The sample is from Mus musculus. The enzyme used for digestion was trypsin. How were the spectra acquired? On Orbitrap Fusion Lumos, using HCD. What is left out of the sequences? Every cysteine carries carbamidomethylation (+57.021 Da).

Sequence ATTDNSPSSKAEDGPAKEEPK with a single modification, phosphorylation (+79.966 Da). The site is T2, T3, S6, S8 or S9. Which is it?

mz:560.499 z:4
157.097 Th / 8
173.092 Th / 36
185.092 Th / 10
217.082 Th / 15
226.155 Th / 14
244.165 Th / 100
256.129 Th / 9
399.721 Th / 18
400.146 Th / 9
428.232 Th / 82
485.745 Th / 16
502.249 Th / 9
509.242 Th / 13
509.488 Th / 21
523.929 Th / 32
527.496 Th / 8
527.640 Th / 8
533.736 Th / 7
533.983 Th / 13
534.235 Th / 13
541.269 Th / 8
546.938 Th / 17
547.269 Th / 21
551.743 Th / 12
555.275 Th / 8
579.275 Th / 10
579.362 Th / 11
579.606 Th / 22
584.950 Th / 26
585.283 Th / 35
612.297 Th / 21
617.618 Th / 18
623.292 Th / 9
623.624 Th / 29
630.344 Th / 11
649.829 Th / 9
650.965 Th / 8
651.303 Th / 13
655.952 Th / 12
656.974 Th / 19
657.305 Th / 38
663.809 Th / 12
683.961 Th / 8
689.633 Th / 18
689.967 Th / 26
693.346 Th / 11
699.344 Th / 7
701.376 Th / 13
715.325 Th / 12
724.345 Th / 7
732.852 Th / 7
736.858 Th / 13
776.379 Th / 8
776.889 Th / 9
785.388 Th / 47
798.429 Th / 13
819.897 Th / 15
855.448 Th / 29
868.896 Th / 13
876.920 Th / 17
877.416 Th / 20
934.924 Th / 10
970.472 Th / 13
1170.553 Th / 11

The modification is on S6: ATTDNS[Phospho]PSSKAEDGPAKEEPK. Judged by y(15)^3 at 523.929, y(14)^2 at 736.858 and y(15)^2 at 785.388, the fit is to S6 and not to S8. y(17)^3 at 617.618, y(18)^3 at 655.952 and y(16)^2 at 868.896 can be explained by S6 but not by T3. The ions y(15)^3 at 523.929, y(14)^2 at 736.858 and y(15)^2 at 785.388 fit S6 and not S9.

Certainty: confident, 98%
Annotation: 244.165 y(2), 428.232 y(8)^2, 785.388 y(15)^2, 173.092 b(2), 523.929 y(15)^3, 855.448 y(8), 689.967 y(19)^3 isotope, 877.416 y(17)-H3PO4^2 isotope, 399.721 y(7)^2, 617.618 y(17)^3, 689.633 y(19)^3, 876.920 y(17)-H3PO4^2, 485.745 y(9)^2, 217.082 internal-TD, 819.897 y(16)-H3PO4^2, 226.155 y(2)-H2O, 701.376 y(6), 868.896 y(16)^2, 798.429 y(7), 970.472 y(9), 736.858 y(14)^2, 655.952 y(18)^3, 1170.553 y(11), 630.344 y(5), 693.346 y(13)^2, 185.092 internal-PS, 502.249 y(4), 776.889 y(15)-NH3^2, 256.129 b(3)-H2O, 649.829 y(12)^2, 776.379 y(15)-H2O^2, 157.097 internal-PS-CO, 541.269 y(10)-H2O^2, 555.275 internal-PAKEE